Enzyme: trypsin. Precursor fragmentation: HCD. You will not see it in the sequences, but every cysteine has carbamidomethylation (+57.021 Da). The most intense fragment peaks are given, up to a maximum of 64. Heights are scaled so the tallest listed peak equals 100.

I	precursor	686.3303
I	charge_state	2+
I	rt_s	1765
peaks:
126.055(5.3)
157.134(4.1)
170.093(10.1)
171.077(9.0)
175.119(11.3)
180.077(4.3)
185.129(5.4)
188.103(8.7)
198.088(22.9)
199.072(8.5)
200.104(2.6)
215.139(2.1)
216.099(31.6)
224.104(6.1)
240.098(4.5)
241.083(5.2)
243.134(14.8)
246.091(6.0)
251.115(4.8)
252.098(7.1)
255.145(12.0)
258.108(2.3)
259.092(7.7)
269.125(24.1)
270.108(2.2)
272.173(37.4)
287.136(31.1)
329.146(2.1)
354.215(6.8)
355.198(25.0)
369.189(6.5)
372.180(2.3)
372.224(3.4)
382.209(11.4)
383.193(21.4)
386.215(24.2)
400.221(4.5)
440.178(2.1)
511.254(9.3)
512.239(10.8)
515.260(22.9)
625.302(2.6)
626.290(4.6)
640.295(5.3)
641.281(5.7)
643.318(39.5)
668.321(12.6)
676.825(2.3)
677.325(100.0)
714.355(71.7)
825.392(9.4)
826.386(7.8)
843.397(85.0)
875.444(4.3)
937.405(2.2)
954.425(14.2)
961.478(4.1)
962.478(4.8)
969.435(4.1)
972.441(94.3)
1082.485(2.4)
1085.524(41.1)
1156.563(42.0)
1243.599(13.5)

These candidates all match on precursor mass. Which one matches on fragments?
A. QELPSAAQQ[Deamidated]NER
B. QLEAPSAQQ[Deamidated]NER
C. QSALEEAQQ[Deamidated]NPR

C

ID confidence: 98%
Marked peaks:
175.12 y1
272.17 y2
386.22 y3
515.26 y4
643.32 y5
714.36 y6
843.40 y7
972.44 y8
1085.52 y9
1156.56 y10
1243.60 y11
216.10 b2
287.14 b3
400.22 b4
255.15 y2-17
369.19 y3-17
626.29 y5-17
825.39 y7-18
954.43 y8-18
198.09 b2-18
199.07 b2-17
269.13 b3-18
270.11 b3-17
382.21 b4-18
383.19 b4-17
511.25 b5-18
512.24 b5-17
640.30 b6-18
641.28 b6-17
1082.49 b10-18
188.10 a2
372.22 a4
677.33 precursor-18(2+)
157.13 internal AL-28
185.13 internal AL
200.10 internal AQ
215.14 internal LE-28
241.08 internal EE-18
243.13 internal LE
258.11 internal QQ[Deamidated]
259.09 internal EE
329.15 internal EAQ
372.18 internal LEE